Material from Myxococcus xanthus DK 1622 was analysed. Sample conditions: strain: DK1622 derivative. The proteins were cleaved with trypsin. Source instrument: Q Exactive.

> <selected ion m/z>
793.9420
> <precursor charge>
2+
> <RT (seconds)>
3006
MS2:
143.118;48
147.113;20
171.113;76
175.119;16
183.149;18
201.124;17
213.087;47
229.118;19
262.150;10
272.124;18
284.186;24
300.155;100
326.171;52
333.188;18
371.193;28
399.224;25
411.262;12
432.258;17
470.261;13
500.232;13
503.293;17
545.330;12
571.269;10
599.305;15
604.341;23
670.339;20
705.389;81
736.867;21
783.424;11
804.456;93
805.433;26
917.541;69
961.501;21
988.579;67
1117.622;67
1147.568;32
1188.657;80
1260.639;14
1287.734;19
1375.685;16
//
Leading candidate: AVEVAEALVTTAVASR (confident, 99%)
Calculated mass: 1585.8675 Da | Mass error: +1.2 ppm | Bonds covered: 14 of 15 | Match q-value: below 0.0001 | Observed mass: 1585.869 Da
Annotated peaks: 175.119: y1, 262.150: y2, 333.188: y3, 432.258: y4, 503.293: y5, 604.341: y6, 705.389: y7, 804.456: y8, 917.541: y9, 988.579: y10, 1117.622: y11, 1188.657: y12, 1287.734: y13, 171.113: b2, 300.155: b3, 399.224: b4, 470.261: b5, 599.305: b6, 670.339: b7, 783.424: b8, 143.118: a2, 201.124: int VT, 229.118: int VE, 272.124: int AEA, 371.193: int VAEA